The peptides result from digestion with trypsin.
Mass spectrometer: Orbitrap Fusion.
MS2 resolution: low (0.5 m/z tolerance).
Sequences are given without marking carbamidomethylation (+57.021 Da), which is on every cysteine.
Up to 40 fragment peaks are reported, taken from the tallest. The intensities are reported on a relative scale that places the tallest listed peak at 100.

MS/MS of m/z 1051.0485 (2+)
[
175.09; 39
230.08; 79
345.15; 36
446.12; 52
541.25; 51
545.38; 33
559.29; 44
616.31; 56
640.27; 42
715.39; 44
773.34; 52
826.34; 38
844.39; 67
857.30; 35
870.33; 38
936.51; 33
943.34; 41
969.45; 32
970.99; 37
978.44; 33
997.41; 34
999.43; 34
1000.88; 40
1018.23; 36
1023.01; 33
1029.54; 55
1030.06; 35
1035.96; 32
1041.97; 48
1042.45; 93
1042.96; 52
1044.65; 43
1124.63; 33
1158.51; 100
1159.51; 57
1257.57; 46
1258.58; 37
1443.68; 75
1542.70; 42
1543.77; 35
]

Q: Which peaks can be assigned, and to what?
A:
mz,ion
175.09,y1 +R
545.38,y4 +EIK
616.31,y5 +A
715.39,y6 +V
1029.54,y9 +NAE
1158.51,y10 +E
1443.68,y13 +DAV
1542.70,y14 +V
936.51,y17^2 +DTL
230.08,b2 +TQ
345.15,b3 +D
446.12,b4 +T
559.29,b5 +L
773.34,b7 +VD
943.34,b9 +AV
541.25,b5-H2O
640.27,b6-H2O
826.34,b8-H2O
844.39,y7 or b8
1257.57,y11 or b12
1041.97,parent-H2O^2
1159.51,y10+i
1543.77,y14+i

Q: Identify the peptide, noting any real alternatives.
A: TQDTLVDAVENAEVAEIKR [99%]